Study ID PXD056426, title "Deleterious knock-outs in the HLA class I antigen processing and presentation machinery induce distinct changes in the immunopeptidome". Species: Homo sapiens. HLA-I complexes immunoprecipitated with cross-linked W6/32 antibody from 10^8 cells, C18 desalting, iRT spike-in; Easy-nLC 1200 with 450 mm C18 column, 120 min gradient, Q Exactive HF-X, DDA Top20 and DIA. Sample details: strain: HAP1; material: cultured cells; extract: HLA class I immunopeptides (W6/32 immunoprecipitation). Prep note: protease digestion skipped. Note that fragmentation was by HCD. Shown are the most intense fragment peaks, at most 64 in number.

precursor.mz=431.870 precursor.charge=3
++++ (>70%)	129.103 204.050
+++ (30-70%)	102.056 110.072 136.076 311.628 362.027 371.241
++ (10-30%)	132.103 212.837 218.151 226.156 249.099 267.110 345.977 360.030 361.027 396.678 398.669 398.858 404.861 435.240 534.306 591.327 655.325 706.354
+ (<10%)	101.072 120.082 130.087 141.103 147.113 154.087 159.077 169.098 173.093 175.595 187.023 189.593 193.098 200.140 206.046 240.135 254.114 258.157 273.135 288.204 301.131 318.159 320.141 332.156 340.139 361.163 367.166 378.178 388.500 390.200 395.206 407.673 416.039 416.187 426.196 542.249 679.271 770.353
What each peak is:
ion	m/z
E immonium	102.056
H immonium	110.072
y1	132.103
Y immonium	136.076
b3-NH3^2+	189.593
b2-H2O	240.135
b4-NH3^2+	254.114
y2	288.204
b5-NH3^2+	311.628
b5^2+	320.141
b6-NH3^2+	340.139
y3-CH4SO	371.241
b3-NH3	378.178
b3	395.206
p-NH3^3+	426.196
y3	435.240
y4-CH4SO	534.306
y5-CH4SO	591.327
y5	655.325
b6-NH3	679.271
y6-CH4SO	706.354
y6	770.353
Putative peptide: KEHEDGYM[Oxidation]RL
Confidence: very strong
Chemical formula: C54H84N16O19S
Explained intensity: 38%
Protein match: Histone H4 transcription factor (HINFP, Q9BQA5)
Position in protein: 382-391
Species: Homo sapiens
Measured neutral mass: 1292.588 Da